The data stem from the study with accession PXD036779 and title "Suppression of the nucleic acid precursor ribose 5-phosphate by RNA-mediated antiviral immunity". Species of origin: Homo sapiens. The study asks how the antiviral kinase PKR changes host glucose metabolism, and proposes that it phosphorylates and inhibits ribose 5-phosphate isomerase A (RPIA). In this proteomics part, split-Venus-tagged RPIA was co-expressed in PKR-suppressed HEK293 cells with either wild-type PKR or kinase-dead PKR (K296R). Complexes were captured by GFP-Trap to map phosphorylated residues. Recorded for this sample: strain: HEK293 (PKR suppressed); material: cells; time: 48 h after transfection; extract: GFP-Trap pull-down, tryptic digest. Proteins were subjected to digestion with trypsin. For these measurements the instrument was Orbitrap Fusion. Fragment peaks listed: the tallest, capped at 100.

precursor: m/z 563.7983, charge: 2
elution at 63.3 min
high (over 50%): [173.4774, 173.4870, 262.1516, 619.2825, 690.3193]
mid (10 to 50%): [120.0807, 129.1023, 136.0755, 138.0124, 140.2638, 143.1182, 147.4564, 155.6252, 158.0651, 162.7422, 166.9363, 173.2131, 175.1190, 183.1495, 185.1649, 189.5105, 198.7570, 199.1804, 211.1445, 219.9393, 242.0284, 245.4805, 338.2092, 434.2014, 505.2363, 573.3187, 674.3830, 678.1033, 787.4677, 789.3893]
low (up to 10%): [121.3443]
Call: [-17.0265]-QLIVANAGDSR
Match probability: 0.99
Other candidates: none found
Chemical formula: C47H79N15O17
Monoisotopic mass: 1125.5778 Da
Precursor mass error: +3.7 ppm
Backbone bonds with an ion: 7 of 10
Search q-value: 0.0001
Source protein: Protein phosphatase 1G (PPM1G, O15355)
Organism: Homo sapiens
Observed mass: 1125.582 Da
Residues the ladder does not order: Q1-I3, G8-D9
Labelled peaks: y1 = 175.1190; y2 = 262.1516; b3 = 338.2092; y4 = 434.2014; y5 = 505.2363; y6 = 619.2825; y7 = 690.3193; y8 = 789.3893